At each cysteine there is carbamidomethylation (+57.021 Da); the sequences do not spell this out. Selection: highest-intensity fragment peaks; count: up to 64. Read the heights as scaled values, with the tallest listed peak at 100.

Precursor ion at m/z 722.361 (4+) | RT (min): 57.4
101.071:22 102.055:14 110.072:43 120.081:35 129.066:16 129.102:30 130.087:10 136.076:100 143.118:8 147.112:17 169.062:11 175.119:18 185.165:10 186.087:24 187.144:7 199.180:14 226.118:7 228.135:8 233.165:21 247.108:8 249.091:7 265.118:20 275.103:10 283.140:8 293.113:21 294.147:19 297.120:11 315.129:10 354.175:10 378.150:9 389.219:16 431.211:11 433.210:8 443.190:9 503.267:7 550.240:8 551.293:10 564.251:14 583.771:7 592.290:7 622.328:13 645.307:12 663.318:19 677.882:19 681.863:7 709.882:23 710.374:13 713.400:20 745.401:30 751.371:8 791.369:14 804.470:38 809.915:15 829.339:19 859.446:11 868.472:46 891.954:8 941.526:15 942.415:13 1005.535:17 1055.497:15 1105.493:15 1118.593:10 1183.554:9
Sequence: LATM(ox)MVQGQEYEAGGSVIHPLNLHM(ox)K
Confidence: 85%
Not ruled out: LATMM(ox)VQGQEYEAGGSVIHPLNLHM(ox)K 5%
Modified residues: oxidation on M4 and oxidation on M25; Elemental formula: C124H200N34O39S3; Explained intensity: 70%; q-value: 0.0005; Source protein: Prenylcysteine oxidase 1 (PCYOX1, Q9UHG3); Order taken from the database: L1-M4, G8-E10, G14-V17, P20-L23
Identified fragments, assuming the first: 101.071 -> Q immonium, 102.055 -> E immonium, 110.072 -> H immonium, 129.066 -> int(AG), 129.102 -> y1-H2O, 130.087 -> y1-NH3, 136.076 -> Y immonium, 147.112 -> y1, 186.087 -> int(QG), 228.135 -> int(VQ), 249.091 -> int(TM(ox)), 265.118 -> int(EY-CO), 275.103 -> int(EY-H2O), 293.113 -> int(EY), 294.147 -> y2, 297.120 -> int(GQE-H2O), 315.129 -> int(GQE), 378.150 -> int(M(ox)MV), 431.211 -> y3, 433.210 -> b4, 443.190 -> int(QGQE), 503.267 -> y8^2, 551.293 -> y9-NH3^2, 564.251 -> b5, 645.307 -> b6-H2O, 663.318 -> b6, 677.882 -> y13-CH4SO^2, 709.882 -> y13^2, 713.400 -> y14-CH4SO^2, 745.401 -> y14^2, 791.369 -> b7, 804.470 -> y7-CH4SO, 809.915 -> y15^2, 868.472 -> y7, 941.526 -> y8-CH4SO, 1005.535 -> y8, 1105.493 -> b10, 1118.593 -> y9

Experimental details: The biological source of the sample is Homo sapiens. Sample conditions: strain: VCaP; material: prostate cancer cell line. Proteolysis: trypsin. Fragmentation by HCD; spectra measured on Q Exactive Plus.